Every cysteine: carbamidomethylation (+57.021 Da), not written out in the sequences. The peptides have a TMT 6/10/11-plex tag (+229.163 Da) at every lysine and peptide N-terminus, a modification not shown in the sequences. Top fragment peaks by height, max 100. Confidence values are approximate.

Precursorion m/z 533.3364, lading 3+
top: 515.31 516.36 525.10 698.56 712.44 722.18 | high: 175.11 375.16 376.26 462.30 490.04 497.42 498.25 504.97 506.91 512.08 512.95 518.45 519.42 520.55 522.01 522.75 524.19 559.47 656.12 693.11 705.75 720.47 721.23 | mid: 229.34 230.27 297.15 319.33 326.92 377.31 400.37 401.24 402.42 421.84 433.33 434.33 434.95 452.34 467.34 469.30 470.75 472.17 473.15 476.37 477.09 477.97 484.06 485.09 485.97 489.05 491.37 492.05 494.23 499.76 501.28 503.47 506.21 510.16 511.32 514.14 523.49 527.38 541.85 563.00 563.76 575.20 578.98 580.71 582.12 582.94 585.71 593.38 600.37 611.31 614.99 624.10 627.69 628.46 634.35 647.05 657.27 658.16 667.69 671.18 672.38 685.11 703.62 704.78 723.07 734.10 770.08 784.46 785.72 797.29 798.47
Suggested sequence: LGLSAIVRPSSIR
Confidence: confident, 99%
Elemental formula: C68[13C]4H129N20[15N]O19 | Intensity explained: 15% | Cleavages seen: 8 of 12 | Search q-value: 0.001 | Taxon: Homo sapiens | Residues whose order the peaks leave open: G2-S4, A5-I6, V7-R8
What each peak is: 175.11 y1; 375.16 y3; 462.30 y4; 499.76 y9 2+; 559.47 y5; 600.37 b4; 628.46 y12 2+; 656.12 b11 2+; 703.62 b12-H2O 2+; 712.44 b12 2+; 784.46 b6

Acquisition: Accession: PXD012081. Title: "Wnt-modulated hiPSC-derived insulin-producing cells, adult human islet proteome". Organism of origin: Homo sapiens. The sample: run type: fraction series; material: hiPSC-derived pancreatic endocrine cells and adult pancreatic islets (mixed in TMT pool); extract: basic pH reversed-phase peptide fraction. The digesting enzyme was trypsin. Fragmentation was carried out by CID, with Orbitrap Fusion as the instrument. Fragment masses are of low resolution, good to about 0.5 m/z.